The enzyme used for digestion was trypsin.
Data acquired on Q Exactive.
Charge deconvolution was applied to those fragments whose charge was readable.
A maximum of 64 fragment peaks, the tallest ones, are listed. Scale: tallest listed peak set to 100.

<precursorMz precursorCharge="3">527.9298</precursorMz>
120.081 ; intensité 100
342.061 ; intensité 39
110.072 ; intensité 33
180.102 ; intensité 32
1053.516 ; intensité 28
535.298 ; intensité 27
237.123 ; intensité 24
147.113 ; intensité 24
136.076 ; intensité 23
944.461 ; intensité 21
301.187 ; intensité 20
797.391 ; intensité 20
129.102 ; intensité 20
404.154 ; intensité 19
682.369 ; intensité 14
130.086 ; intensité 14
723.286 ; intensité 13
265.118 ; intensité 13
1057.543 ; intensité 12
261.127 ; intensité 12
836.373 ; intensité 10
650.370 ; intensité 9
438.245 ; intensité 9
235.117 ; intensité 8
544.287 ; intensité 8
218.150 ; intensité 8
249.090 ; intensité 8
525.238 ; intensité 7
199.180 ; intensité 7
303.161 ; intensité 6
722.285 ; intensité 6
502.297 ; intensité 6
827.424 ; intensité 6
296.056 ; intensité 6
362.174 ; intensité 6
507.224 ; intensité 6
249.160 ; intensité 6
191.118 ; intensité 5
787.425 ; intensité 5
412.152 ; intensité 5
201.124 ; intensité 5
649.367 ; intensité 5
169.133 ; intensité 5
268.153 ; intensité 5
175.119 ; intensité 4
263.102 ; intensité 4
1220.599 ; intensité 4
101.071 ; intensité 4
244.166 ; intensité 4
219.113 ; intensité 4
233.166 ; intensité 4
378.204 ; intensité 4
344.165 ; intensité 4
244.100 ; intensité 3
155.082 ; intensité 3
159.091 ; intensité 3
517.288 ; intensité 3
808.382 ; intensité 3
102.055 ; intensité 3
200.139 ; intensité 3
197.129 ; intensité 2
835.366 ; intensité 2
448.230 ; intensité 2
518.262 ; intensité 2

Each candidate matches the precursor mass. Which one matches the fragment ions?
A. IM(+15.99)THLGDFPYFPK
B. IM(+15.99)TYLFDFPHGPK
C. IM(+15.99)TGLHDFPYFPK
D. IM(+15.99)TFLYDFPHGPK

It's B: IM(+15.99)TYLFDFPHGPK. The counts of b and y ions that match are 5 for A, 14 for B, 5 for C and 11 for D.

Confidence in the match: near certain, 99%
Peak annotations: 110.072 (immonium H), 120.081 (immonium F), 129.102 (y(1)-H2O), 130.086 (y(1)-NH3), 136.076 (immonium Y), 147.113 (y(1)), 155.082 (internal-GP), 197.129 (b(2)-CH4SO), 235.117 (internal-PH), 237.123 (internal-TY-CO), 244.166 (y(2)), 249.090 (internal-M(+15.99)T), 261.127 (b(2)), 263.102 (internal-FD), 265.118 (internal-TY), 268.153 (y(5) 2+), 301.187 (y(3)), 344.165 (b(3)-H2O), 362.174 (b(3)), 378.204 (internal-TYL), 412.152 (internal-M(+15.99)TY), 438.245 (y(4)), 507.224 (b(4)-H2O), 525.238 (b(4)), 535.298 (y(5)), 682.369 (y(6)), 797.391 (y(7)), 944.461 (y(8)), 1057.543 (y(9)), 1220.599 (y(10))